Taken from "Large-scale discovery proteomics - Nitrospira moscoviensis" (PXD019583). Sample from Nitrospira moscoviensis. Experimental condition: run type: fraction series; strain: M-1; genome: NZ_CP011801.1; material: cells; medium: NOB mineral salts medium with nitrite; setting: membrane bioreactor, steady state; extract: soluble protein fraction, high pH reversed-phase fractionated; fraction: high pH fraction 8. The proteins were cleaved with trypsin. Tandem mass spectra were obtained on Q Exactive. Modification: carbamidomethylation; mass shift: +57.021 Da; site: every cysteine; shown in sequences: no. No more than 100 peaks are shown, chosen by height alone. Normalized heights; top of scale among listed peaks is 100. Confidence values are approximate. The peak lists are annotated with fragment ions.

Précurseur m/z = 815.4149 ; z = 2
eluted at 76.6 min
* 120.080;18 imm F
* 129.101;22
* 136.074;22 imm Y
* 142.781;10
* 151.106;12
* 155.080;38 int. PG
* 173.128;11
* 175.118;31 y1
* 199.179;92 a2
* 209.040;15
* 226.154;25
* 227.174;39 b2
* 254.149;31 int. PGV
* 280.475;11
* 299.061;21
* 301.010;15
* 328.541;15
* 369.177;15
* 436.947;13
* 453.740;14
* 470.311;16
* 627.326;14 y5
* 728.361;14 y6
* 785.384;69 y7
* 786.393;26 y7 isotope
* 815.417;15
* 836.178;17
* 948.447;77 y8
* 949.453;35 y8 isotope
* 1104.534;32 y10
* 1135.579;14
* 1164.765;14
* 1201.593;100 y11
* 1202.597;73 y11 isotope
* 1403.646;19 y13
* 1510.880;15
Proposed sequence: LLSDPGVYGTFAAYR, probability 0.99
Molecular formula: C76H112N18O22 | Bond coverage: 8 of 14 | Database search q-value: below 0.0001 | Protein's organism: Nitrospira moscoviensis | Measured neutral mass: 1628.815 Da | Order not shown by the fragments: S3-D4, G6-V7, F11-Y14